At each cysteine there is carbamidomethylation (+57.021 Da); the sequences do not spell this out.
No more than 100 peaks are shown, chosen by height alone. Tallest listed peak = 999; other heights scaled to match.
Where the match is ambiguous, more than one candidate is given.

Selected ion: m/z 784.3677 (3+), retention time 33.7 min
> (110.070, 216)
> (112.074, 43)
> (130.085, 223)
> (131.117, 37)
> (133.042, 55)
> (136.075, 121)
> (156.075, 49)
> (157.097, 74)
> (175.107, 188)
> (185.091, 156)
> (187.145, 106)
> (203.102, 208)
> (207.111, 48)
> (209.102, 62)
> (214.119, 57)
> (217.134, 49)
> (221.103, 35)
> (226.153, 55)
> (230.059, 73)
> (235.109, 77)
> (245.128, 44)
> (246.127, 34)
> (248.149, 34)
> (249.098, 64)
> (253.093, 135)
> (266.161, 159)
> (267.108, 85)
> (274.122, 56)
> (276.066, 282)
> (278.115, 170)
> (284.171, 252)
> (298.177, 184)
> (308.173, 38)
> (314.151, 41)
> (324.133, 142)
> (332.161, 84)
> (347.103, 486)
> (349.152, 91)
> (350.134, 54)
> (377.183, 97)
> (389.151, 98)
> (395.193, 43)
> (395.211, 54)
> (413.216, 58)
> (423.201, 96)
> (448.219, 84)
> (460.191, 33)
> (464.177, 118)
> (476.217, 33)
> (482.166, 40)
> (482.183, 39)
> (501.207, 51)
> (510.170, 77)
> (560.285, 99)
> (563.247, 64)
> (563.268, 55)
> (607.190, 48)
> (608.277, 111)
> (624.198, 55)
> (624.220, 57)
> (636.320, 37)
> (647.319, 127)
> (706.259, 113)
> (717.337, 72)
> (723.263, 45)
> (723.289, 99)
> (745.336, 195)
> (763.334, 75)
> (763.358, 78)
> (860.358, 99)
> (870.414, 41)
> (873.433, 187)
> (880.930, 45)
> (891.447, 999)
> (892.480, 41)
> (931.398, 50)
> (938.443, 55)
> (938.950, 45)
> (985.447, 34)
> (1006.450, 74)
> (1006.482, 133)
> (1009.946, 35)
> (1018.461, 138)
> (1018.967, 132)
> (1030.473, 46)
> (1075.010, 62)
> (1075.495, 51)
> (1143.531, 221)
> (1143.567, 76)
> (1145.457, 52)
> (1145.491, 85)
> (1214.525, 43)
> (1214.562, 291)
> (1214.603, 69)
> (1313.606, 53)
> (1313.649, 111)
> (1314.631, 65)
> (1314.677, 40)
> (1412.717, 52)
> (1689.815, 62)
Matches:
  TTICDAYNVVAHDPFSFEHK 99%
Mods: only the fixed ones
Elemental formula: C105H151N27O33S
Error: +5.3 ppm
Matched intensity: 76%
Bonds covered: 15 of 19
Order taken from the database: Y7-N8, P14-F15, H19-K20
Peaks accounted for: 110.070 = immonium H, 130.085 = y1-NH3, 133.042 = immonium C(cam), 136.075 = immonium Y, 175.107 = a2, 185.091 = b2-H2O, 203.102 = b2, 207.111 = y3++, 209.102 = internal AH, 214.119 = internal NV, 217.134 = internal PF-CO, 235.109 = internal AY, 245.128 = internal PF, 246.127 = internal IC-CO, 249.098 = internal EH-H2O, 253.093 = internal HD, 266.161 = y2-H2O, 267.108 = internal EH, 274.122 = internal IC, 276.066 = internal CD, 278.115 = internal YN, 284.171 = y2, 298.177 = b3-H2O, 308.173 = internal VAH, 314.151 = internal PFS-H2O, 324.133 = internal AHD, 332.161 = internal PFS, 347.103 = internal CDA, 349.152 = internal AYN, 350.134 = internal DAY, 377.183 = internal YNV, 389.151 = internal ICD, 395.211 = y3-H2O, 413.216 = y3, 423.201 = internal VAHD, 448.219 = internal AYNV, 460.191 = internal ICDA, 464.177 = internal DAYN, 476.217 = b4, 510.170 = internal CDAY, 560.285 = y4, 563.268 = y9-H2O++, 608.277 = internal PFSFE, 647.319 = y5, 745.336 = internal PFSFEH, 873.433 = y7-H2O, 880.930 = y15++, 891.447 = y7, 938.443 = y16++, 938.950 = y16++ 13C, 1006.450 = y8, 1009.946 = y17-NH3++, 1018.461 = y17++, 1018.967 = y17++ 13C, 1075.010 = y18++, 1143.531 = y9, 1214.562 = y10, 1313.606 = y11, 1412.717 = y12, 1689.815 = y14

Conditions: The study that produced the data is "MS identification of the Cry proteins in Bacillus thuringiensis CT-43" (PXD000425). Material from Bacillus thuringiensis was analysed. Sample conditions: strain: CT-43. Protease used: trypsin.